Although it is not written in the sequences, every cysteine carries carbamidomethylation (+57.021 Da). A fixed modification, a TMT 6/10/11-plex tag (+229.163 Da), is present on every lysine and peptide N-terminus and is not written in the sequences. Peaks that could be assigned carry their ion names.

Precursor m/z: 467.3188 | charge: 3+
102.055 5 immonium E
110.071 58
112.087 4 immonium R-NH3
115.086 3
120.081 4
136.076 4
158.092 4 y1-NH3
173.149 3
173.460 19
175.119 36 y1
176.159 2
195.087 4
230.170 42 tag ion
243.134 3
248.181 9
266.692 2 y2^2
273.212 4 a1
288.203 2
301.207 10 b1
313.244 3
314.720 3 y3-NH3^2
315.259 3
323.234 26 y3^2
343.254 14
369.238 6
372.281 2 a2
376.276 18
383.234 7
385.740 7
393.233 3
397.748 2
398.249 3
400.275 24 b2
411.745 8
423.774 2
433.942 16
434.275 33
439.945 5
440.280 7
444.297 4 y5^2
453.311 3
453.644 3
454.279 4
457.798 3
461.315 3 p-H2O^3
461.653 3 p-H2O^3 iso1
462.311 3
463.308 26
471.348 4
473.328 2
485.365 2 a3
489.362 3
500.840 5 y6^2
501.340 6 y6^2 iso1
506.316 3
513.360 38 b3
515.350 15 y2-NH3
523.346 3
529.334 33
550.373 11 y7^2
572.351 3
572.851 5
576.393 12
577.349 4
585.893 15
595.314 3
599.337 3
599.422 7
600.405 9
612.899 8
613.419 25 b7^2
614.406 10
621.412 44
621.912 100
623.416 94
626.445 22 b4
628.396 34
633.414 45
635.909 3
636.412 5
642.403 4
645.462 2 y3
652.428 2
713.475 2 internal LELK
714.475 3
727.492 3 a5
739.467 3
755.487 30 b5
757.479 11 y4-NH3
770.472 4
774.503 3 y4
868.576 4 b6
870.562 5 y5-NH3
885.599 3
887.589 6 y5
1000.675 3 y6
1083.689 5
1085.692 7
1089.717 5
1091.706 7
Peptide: AVILELKR
Confidence in the match: 99%
PTMs: only the fixed ones
Elemental formula: C59[13C]8H120N14[15N]2O15
Error: +1.3 ppm
Bonds covered: 7 of 7
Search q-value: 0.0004
From protein: Thimet oligopeptidase (THOP1, P52888)
Taxon: Homo sapiens
Stretches of unproven order: none

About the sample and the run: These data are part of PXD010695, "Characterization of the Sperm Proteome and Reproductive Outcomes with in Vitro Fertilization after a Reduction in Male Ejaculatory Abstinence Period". Species: Homo sapiens. Recorded for this sample: material: sperm from semen; clinical group: normal. The digesting enzyme was trypsin. Spectra from Orbitrap Fusion, fragmentation method HCD.